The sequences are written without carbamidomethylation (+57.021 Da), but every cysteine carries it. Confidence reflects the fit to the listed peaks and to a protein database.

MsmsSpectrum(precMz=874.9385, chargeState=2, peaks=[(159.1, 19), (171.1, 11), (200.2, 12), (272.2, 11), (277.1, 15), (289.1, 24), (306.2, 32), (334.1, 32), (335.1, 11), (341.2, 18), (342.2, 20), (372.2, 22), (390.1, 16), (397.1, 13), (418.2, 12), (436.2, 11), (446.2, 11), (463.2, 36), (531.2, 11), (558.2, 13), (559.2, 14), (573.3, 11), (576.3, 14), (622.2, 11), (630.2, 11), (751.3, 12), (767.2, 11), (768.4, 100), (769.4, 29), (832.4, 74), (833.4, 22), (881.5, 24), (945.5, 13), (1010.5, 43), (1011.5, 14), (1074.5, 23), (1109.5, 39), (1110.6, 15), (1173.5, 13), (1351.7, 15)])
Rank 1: WFELVEIPIADM[Oxidation]NR (99%)
Molecular formula: C80H121N19O23S
Precursor mass error: +1.2 ppm
Intensity explained: 49%
From protein: Substrate-binding region of ABC-type glycine betaine transport system (Tery_1458, Q115S6)
Location: 283-296
Species: Trichodesmium erythraeum
Order not fixed by the main ion series: W1-F2, P8-I9, A10-D11, N13-R14
Peak annotations:
272.2: y2-NH3
289.1: y2
306.2: a2
334.1: b2
418.2: y3-H2O
436.2: y3
446.2: b3-NH3
463.2: b3
558.2: b4-H2O
559.2: b4-NH3
576.3: b4
622.2: y5
832.4: y7
833.4: y7 13C
945.5: y8
1074.5: y9
1109.5: b9-H2O
1110.6: b9-H2O 13C
1173.5: y10

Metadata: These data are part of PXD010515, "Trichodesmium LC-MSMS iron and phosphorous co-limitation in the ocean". Species sampled: Trichodesmium erythraeum IMS101. Conditions of this sample: strain: IMS101. Proteins were subjected to digestion with trypsin. Spectra were acquired on Orbitrap Fusion. The fragment scans are low resolution (about ±0.5 m/z).